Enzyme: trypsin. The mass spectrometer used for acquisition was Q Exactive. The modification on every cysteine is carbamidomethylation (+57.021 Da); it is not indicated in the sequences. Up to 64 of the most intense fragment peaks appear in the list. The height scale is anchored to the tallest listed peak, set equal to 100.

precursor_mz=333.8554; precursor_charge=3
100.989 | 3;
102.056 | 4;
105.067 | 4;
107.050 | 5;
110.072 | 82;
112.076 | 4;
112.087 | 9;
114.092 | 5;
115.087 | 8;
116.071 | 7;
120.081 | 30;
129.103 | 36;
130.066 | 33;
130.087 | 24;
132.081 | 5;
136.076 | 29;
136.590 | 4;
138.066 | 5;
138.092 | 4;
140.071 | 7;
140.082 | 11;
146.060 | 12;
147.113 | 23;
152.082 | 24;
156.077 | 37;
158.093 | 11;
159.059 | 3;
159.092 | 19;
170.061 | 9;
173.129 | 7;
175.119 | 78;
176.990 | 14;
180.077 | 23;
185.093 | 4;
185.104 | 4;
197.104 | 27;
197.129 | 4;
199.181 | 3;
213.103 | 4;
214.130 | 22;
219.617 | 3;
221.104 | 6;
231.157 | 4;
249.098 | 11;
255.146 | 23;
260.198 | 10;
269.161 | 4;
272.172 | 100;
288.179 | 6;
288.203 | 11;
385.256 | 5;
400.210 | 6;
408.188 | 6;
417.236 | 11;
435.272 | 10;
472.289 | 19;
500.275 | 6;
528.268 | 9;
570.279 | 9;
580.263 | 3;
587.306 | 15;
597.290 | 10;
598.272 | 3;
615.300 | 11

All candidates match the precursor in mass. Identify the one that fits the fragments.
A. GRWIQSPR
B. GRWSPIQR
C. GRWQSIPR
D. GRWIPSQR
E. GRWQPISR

GRWQSIPR, candidate C.

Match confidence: 0.99
Ions assigned: 112.087 is immonium R-NH3 | 136.590 is y2^2+ | 158.093 is y1-NH3 | 159.092 is immonium W | 175.119 is y1 | 197.104 is b2-NH3 | 214.130 is b2 | 255.146 is y2-NH3 | 272.172 is y2 | 385.256 is y3 | 400.210 is b3 | 472.289 is y4 | 500.275 is prec^2+ | 528.268 is b4 | 587.306 is a5 | 597.290 is b5-H2O | 598.272 is b5-NH3 | 615.300 is b5